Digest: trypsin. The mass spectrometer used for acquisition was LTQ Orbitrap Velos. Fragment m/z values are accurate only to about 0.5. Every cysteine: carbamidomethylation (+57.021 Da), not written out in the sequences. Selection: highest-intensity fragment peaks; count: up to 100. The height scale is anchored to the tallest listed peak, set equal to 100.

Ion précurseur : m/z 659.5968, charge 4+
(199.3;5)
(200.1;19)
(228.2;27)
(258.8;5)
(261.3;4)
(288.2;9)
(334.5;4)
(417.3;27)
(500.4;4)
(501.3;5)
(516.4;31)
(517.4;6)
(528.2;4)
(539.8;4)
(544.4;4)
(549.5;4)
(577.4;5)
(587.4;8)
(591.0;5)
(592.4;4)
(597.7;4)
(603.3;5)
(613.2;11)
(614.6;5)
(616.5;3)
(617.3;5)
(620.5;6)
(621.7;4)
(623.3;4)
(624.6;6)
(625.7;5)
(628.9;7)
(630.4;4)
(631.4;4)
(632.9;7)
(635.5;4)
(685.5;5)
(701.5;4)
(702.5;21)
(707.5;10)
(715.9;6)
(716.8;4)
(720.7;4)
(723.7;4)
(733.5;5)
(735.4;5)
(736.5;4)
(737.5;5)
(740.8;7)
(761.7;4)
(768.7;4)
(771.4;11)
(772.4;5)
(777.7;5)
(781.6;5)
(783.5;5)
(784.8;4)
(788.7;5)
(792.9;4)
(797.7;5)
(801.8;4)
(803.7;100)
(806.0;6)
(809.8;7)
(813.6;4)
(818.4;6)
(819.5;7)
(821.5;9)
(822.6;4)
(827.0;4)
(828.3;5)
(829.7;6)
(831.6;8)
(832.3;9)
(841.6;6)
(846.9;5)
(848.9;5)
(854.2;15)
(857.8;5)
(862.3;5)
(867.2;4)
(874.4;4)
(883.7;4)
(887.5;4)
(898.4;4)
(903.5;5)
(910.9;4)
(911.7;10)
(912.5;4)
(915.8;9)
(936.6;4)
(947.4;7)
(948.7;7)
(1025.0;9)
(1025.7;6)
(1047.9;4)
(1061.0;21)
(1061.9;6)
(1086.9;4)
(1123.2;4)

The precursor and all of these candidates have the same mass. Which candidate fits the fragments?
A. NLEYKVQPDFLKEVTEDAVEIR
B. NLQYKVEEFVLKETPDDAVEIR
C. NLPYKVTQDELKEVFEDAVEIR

Option C, NLPYKVTQDELKEVFEDAVEIR. Matching b and y ions: 22 for A, 18 for B and 25 for C.

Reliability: 99%
Fragment annotation:
m/z 228.2: b_2
m/z 288.2: y_2
m/z 417.3: y_3
m/z 516.4: y_4
m/z 517.4: y_4 isotope
m/z 587.4: y_5
m/z 616.5: b_5
m/z 702.5: y_6
m/z 803.7: y_20+++
m/z 831.6: y_7
m/z 1025.0: b_17++
m/z 1061.0: b_18++